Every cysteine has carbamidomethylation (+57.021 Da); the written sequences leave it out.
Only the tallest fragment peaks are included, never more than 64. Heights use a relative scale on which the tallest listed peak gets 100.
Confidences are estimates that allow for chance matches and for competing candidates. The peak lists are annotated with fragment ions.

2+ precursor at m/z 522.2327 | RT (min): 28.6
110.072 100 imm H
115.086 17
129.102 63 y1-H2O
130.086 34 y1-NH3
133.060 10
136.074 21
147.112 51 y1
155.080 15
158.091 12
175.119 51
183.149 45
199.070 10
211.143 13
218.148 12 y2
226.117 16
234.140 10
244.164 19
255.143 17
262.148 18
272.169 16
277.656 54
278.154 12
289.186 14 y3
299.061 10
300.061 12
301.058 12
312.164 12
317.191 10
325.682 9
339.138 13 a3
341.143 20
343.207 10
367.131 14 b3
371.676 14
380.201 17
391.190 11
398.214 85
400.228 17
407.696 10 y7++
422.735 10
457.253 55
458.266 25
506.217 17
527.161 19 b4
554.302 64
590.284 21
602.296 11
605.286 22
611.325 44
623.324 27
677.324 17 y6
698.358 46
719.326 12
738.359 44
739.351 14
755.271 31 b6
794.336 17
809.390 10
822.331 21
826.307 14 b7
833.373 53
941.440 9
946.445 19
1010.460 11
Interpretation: (+27.99)-SNHCLDAAK
Confidence: weak
Other candidates: S(+27.99)NHCLDAAK [weak]
Organism: Mus musculus

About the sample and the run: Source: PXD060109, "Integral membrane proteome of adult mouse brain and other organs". Organism: Mus musculus. Recorded for this sample: genotype: wild type; material: forebrain; extract: integral membrane fraction (carbonate-extracted); time: adult. Proteins were subjected to digestion with trypsin.